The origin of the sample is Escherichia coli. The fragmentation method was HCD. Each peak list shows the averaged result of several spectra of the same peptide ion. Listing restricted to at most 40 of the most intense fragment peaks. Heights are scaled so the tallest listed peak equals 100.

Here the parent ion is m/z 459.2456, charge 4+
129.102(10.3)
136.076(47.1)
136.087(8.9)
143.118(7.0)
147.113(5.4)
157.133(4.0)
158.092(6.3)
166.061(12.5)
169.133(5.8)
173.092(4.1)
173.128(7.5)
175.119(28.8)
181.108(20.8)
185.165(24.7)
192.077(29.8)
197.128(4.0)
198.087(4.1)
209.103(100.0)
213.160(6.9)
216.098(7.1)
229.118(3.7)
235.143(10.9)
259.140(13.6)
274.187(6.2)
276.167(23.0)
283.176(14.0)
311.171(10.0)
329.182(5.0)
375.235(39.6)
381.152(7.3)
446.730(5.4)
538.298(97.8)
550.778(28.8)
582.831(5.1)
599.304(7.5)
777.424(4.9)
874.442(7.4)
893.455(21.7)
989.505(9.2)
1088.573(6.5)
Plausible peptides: {"AHPSLTLHQDPVYVTR": 0.99}
Elemental formula: C82H128N24O24 | Calculated monoisotopic mass: 1832.9533 Da | Backbone bonds with an ion: 8 of 15 | Source protein: PEP-dependent dihydroxyacetone kinase, dihydroxyacetone-binding subunit DhaK (dhaK, P76015) | Species: Escherichia coli | Stretches of unproven order: A1-H2, P3-Q9
Peak annotations:
| m/z | ion |
|---|---|
| 209.103 | b2 |
| 538.298 | y4 |
| 136.076 | immonium Y |
| 375.235 | y3 |
| 550.778 | b10(2+) |
| 175.119 | y1 |
| 276.167 | y2 |
| 181.108 | a2 |
| 259.140 | y2-17 |
| 599.304 | b11(2+) |
| 381.152 | internal-HQD |
| 158.092 | y1-17 |
| 169.133 | internal-PV-28 |
| 329.182 | b9(3+) |
| 197.128 | internal-PV |